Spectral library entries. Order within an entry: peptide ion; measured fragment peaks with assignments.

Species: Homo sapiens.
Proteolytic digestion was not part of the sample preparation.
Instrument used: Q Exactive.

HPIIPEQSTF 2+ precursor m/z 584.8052
1. 120.081  23 = imm F
2. 161.092  6 = internal ST-CO
3. 166.086  29 = y1
4. 171.076  8 = internal ST-H2O
5. 189.087  11 = internal ST
6. 198.087  9
7. 211.145  8 = internal PI
8. 227.102  11 = internal PE
9. 235.119  22 = b2
10. 249.123  7 = y2-H2O
11. 267.133  29 = y2
12. 318.144  22
13. 324.228  9 = internal PII
14. 330.192  25 = b3-H2O
15. 336.155  5 = y3-H2O
16. 348.203  11 = b3
17. 355.162  27 = internal PEQ
18. 424.183  10
19. 433.293  10 = a4
20. 442.734  9 = b8-H2O++
21. 443.278  22 = b4-H2O
22. 461.287  100 = b4
23. 525.229  5
24. 558.346  14
25. 669.372  33 = b6-H2O
26. 672.296  9
27. 687.382  58 = b6
28. 704.407  8
29. 708.320  10 = y6
30. 769.442  7
31. 787.450  4 = a7
32. 797.427  25 = b7-H2O
33. 815.442  39 = b7
34. 856.462  5
35. 866.448  26
36. 884.463  44 = b8-H2O
37. 902.470  17 = b8
38. 967.500  6
39. 985.508  10 = b9-H2O
40. 1003.527  8 = b9
Assignment confidence: 0.99

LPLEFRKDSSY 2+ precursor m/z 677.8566
1. 120.079  1 = imm F
2. 136.076  3 = imm Y
3. 165.055  1
4. 182.081  4 = y1
5. 183.149  8 = a2
6. 211.144  10 = b2
7. 219.079  2
8. 269.114  3 = y2
9. 329.117  2
10. 330.146  1
11. 340.187  2 = internal PLE
12. 443.744  2
13. 453.269  2 = b4
14. 477.236  2
15. 487.259  2 = internal RKDS
16. 500.284  1 = b8++
17. 595.260  1
18. 613.284  3
19. 668.748  1
20. 755.366  2 = y6
21. 850.409  2
22. 902.432  11 = y7
23. 976.366  4
24. 999.562  3 = b8
25. 1013.468  2 = y8-H2O
26. 1031.479  17 = y8
27. 1042.504  1
28. 1060.536  5
29. 1068.390  3
30. 1069.370  3
31. 1078.554  5
32. 1144.561  35 = y9
33. 1155.415  2
34. 1173.615  3 = b10
35. 1191.645  6
36. 1205.596  3
37. 1223.605  6 = y10-H2O
38. 1241.614  100 = y10
39. 1336.694  7
40. 1354.699  70 = p
Assignment confidence: 0.99